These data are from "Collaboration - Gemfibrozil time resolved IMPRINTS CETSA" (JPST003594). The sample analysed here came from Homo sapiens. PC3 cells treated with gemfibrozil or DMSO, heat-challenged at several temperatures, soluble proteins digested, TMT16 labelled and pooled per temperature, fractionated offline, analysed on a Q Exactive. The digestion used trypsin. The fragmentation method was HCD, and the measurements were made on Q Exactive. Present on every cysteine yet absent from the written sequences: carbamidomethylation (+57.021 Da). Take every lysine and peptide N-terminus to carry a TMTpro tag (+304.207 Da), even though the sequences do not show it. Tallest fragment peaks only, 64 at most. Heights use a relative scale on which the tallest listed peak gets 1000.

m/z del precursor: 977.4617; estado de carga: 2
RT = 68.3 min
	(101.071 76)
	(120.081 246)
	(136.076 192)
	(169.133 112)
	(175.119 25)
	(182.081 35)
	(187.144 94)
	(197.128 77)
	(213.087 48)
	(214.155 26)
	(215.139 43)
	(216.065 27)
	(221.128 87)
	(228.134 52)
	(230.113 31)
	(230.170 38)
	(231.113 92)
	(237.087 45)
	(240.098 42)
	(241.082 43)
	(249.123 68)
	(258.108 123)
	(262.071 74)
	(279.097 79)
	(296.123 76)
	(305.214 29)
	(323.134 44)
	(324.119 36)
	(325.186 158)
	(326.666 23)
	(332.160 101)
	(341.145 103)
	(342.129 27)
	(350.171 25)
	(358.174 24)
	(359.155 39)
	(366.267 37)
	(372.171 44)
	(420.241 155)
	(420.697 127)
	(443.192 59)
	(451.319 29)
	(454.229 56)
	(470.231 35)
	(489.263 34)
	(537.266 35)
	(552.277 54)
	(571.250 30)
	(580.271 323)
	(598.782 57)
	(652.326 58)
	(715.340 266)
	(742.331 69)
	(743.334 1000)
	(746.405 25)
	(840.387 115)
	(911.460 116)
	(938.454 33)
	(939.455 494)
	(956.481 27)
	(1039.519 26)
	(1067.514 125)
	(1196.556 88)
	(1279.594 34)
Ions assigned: y1 +Y = 182.08; y2 +N = 296.12; b1 +D = 420.24; b2 +C = 580.27; b3 +Y = 743.33; b4 +P = 840.39; b5 +V = 939.46; b6 +Q = 1067.51; b7 +E = 1196.56; y2-NH3 = 279.10; b8-H2O = 1279.59; a2 = 552.28; a3 = 715.34; a5 = 911.46; a6 = 1039.52; int PV-CO = 169.13; int TI-CO = 187.14; int PV = 197.13; int TI = 215.14; int TF-CO = 221.13; int VQ = 228.13; int QE-CO = 230.11; int TF-H2O = 231.11; int QE-H2O = 240.10; int TF = 249.12; int QE = 258.11; int PVQ = 325.19; int TFT-H2O = 332.16; int QET-H2O = 341.15; int TFT = 350.17; int QET = 359.16; int PVQE = 454.23; immonium Q = 101.07; immonium F = 120.08; immonium Y = 136.08; intact tag = 305.21
Peptide call: DCYPVQETFTINY, probability 99%
Modifications: only the fixed ones
Elemental formula: C82[13C]7H129N17[15N]2O28S
Monoisotopic mass: 1952.9151 Da
Intensity explained: 80%
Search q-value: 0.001
From protein: Mammalian ependymin-related protein 1 (EPDR1, Q9UM22)
Cleavage: one end was not made by the enzyme
Residues whose order the peaks leave open: T8-I11